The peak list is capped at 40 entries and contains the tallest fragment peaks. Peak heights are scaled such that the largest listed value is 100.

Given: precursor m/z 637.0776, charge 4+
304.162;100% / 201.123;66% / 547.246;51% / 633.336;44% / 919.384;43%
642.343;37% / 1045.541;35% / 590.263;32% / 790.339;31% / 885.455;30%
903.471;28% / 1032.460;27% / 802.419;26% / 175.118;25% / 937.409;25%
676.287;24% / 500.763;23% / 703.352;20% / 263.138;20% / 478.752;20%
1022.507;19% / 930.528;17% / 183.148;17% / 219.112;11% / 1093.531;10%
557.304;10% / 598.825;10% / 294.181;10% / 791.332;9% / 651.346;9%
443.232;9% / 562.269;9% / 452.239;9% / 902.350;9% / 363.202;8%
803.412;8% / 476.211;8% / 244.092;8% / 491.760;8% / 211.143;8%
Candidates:
- SLDHHIVTPLTSLVIENEAGDER, 0.99
Molecular formula: C109H177N31O39 | Calculated monoisotopic mass: 2544.2820 Da | Mass error: -0.3 ppm | Matched intensity: 74% | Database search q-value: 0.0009 | Taxon: Homo sapiens | Termini: one end was not made by the enzyme
Matched peaks: 175.118 is y1, 183.148 is int(PL-CO), 201.123 is b2, 211.143 is int(PL), 244.092 is int(EN), 304.162 is y2, 443.232 is b8-H2O++, 452.239 is b8++, 476.211 is y4, 491.760 is b9-H2O++, 500.763 is b9++, 547.246 is y5, 557.304 is b10++, 562.269 is a5, 590.263 is b5, 598.825 is b11-H2O++, 642.343 is b12-H2O++, 651.346 is b12++, 676.287 is y6, 703.352 is b6, 790.339 is y7, 802.419 is b7, 885.455 is b8-H2O, 902.350 is y8-NH3, 903.471 is b8, 919.384 is y8, 1032.460 is y9

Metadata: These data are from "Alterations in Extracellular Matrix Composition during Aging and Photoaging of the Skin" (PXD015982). Organism of origin: Homo sapiens. The protease used was trypsin. Instrument | LTQ Orbitrap Velos.